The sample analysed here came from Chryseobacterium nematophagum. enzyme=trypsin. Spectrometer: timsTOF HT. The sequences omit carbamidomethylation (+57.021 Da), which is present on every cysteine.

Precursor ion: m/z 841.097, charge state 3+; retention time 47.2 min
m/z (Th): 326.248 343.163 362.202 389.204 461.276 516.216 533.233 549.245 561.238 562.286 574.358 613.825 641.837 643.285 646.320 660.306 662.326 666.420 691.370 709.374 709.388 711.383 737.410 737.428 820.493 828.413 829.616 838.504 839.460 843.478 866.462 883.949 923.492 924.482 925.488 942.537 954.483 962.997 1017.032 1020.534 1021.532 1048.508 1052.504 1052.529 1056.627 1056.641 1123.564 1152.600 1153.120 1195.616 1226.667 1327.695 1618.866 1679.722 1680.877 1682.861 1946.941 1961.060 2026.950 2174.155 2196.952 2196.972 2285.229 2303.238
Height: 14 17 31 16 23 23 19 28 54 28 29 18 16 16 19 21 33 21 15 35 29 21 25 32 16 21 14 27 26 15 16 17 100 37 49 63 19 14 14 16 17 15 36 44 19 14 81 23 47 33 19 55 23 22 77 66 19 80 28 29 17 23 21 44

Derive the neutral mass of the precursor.
With 1.00728 as the proton mass, (m/z − 1.00728) × 3 = 2520.269 Da.

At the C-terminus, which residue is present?
Lysine [K].

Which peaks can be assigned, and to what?
y3	362.202
y4	461.276
y5	574.358
y6	737.410
y7	866.462
y8	923.492
y9	1052.529
y10	1123.564
y10²⁺	562.286
y15	1618.866
y18	1961.060
y20	2174.155
y21	2303.238
b5	561.238
b6	660.306
b11	1226.667
b11²⁺	613.825
b12	1327.695
b16²⁺	828.413
y21-H2O	2285.229
b6-NH3	643.285
b17-H2O²⁺	883.949
internal ENV	343.163

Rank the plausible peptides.
1. SMENVVDKPLLTAAEGEYIVQSK [99%]

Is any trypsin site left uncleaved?
It has none.

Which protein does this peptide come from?
LysM peptidoglycan-binding domain-containing protein (D1632_03620, A0A3M7LFW1), residues 142 to 164.